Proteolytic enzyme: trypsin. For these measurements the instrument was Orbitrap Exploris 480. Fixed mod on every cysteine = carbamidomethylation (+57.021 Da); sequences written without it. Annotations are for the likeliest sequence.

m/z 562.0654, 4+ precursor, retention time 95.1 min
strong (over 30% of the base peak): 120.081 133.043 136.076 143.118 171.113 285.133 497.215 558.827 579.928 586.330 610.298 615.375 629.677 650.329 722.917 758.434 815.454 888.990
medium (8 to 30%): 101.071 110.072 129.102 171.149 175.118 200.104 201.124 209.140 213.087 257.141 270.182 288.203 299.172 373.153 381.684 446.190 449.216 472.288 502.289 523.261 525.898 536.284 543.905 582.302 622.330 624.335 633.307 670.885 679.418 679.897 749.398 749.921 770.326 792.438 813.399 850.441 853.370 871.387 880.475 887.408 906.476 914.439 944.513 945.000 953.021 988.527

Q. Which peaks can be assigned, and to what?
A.
- y1 +R, 175.118
- y8^2, 502.289
- y9^2 +I, 558.827
- y10^2 +L, 615.375
- y12^2 +SQ, 722.917
- y13^2 +A, 758.434
- y14^2 +N, 815.454
- y15^2 +F, 888.990
- y16^2 +Q, 953.021
- y17^2 +A, 988.527
- b2 +AV, 171.113
- b3 +V, 270.182
- y4-17, 472.288
- y11-17^2, 670.885
- y13-17^2, 749.921
- y15-17^2, 880.475
- y16-17^2, 944.513
- a2, 143.118
- internal AQ, 200.104
- internal VAQ, 299.172
- imm Q, 101.071
- imm F, 120.081

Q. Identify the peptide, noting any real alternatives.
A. AVVAQFNASQLITQREKVSR
Probability: 99%
Other candidates: nothing close

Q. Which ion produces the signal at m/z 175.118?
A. Peak at m/z 175.118, assigned y1: the last residue (R), charge 1+.

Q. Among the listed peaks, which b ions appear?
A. b2 and b3.